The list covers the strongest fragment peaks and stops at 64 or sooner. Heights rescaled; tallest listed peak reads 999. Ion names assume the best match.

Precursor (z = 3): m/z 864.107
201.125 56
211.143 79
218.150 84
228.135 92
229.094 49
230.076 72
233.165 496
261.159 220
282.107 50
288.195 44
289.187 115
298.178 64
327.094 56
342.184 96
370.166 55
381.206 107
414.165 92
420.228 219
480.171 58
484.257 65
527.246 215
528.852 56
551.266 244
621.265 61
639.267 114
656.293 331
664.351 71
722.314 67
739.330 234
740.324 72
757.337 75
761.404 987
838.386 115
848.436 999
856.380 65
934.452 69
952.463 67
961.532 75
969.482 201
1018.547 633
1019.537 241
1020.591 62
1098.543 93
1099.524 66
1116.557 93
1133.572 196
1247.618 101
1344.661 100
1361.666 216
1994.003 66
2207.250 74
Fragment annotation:
218.150 → y2
289.187 → y3
420.228 → y4
551.266 → y5
664.351 → y6
761.404 → y7
381.206 → y7^2+
848.436 → y8
961.532 → y9
1018.547 → y10
1133.572 → y11
1247.618 → y12
1361.666 → y13
261.159 → b2
1116.557 → b10
201.125 → y2-17
1098.543 → b10-18
1099.524 → b10-17
233.165 → a2
211.143 → int(PL)
228.135 → int(NL)
229.094 → int(NN)
230.076 → int(ND)
298.178 → int(LSP)
342.184 → int(PLM)
414.165 → int(PDSN)
527.246 → int(PDSNL)
656.293 → int(PDSNLE)
Peptide: LFPDSNLETVLNNDGLSPLMMAAK
Confidence: 0.99
Mods: none
Molecular formula: C113H184N28O37S2
Monoisotopic mass: 2589.2819 Da
Intensity explained: 75%
Cleavages seen: 14 of 23
Protein match: Transient receptor potential cation channel subfamily V member 4 (Trpv4, Q9EPK8)
Species: Mus musculus
Stretches of unproven order: L1-F2, P3-V10, A23-K24

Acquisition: The sample analysed here came from Mus musculus. Recorded for this sample: strain: RENCA; tumor type: renal cancer; extract: membrane-enriched fraction. The proteins were cleaved with trypsin. Precursors were fragmented using HCD; instrument: Q Exactive.